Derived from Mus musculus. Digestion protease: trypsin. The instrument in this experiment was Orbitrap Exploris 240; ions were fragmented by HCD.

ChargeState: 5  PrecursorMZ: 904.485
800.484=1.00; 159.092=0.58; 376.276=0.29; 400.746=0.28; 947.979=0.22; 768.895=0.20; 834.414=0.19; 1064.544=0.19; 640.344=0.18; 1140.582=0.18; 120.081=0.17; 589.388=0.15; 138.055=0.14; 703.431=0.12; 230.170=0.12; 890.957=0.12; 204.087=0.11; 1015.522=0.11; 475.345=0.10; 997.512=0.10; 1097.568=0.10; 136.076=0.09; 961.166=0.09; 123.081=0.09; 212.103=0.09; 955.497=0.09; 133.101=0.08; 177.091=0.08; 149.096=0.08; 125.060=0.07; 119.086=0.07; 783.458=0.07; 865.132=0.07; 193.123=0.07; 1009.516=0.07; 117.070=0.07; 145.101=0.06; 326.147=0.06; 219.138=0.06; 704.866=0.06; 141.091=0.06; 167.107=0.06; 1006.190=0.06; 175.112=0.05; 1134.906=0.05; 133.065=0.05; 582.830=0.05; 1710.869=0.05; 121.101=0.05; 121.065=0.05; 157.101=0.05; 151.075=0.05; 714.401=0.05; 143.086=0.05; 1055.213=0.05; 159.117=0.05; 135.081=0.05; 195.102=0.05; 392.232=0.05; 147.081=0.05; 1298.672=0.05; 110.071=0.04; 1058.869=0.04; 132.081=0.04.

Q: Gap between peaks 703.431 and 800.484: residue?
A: The observed gap, 97.053, agrees with the residue mass of proline (P), 97.053.

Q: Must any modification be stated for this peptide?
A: Yes, modified as follows: a TMT 6/10/11-plex tag on the N-terminus, a TMT 6/10/11-plex tag on K4, a TMT 6/10/11-plex tag on K16 and a TMT 6/10/11-plex tag on K30.

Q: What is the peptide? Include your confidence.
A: (tmt)-MSMK(tmt)EVDEQMLNVQNK(tmt)NSSYFVEWIPNNVK(tmt)
P(correct): 99%

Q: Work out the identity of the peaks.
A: {"120.08": "imm(F)", "136.08": "imm(Y)", "159.09": "imm(W)", "212.10": "int. PN", "230.17": "intact tag", "326.15": "int. PNN", "376.28": "y1", "392.23": "y5-NH3 2+", "400.75": "y5 2+", "475.35": "y2", "582.83": "b6 2+", "589.39": "y3", "640.34": "b7 2+", "703.43": "y4", "704.87": "b8 2+", "768.90": "b9 2+", "783.46": "y5-NH3", "800.48": "y5", "834.41": "b10 2+", "865.13": "b16 3+", "890.96": "b11 2+", "947.98": "b12 2+", "961.17": "b19 3+", "997.51": "b13 2+", "1015.52": "b20 3+", "1064.54": "b21 3+", "1097.57": "b22 3+", "1140.58": "b23 3+"}

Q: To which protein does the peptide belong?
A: Tubulin beta-4B chain (Tubb4b, P68372), residues 321 to 350 (shared; other genes: 3).

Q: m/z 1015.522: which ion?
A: m/z 1015.522 is assigned as b20 3+, that is, the first 20 residues (MSMKEVDEQMLNVQNKNSSY), charge 3+.